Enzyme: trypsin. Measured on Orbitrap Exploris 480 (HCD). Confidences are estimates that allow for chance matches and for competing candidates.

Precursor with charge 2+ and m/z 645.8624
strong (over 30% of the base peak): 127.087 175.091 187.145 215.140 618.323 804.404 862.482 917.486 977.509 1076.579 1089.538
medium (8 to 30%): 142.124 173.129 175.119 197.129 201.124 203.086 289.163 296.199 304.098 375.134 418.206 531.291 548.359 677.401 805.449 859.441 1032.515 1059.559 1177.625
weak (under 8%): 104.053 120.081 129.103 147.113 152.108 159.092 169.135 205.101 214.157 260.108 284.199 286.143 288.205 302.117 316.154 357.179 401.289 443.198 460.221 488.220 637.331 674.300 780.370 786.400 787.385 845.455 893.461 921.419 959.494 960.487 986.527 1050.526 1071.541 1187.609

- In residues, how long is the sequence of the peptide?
  The peptide has 11 residues.

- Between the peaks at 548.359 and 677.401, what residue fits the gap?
  A gap of 129.042 fits glutamate (E), residue mass 129.043.

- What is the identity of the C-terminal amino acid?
  R, that is, arginine.

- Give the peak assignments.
  y1: 175.119
y2: 288.205
y3: 401.289
y4: 548.359
y5: 677.401
y7: 862.482
y8: 977.509
y9: 1076.579
y10: 1177.625
b2: 215.140
y7-NH3: 845.455
y8-H2O: 959.494
y8-NH3: 960.487
y9-NH3: 1059.559
b2-H2O: 197.129
b3-H2O: 296.199
a2: 187.145
TV-CO internal: 173.129
TV internal: 201.124
TVD internal: 316.154
imm(F): 120.081

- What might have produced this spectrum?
  #1 LTVDGQEFLLR (0.99)

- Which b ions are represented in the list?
  b2.

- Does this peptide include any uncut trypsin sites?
  It has none.

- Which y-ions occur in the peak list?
  y1, y2, y3, y4, y5, y7, y8, y9 and y10.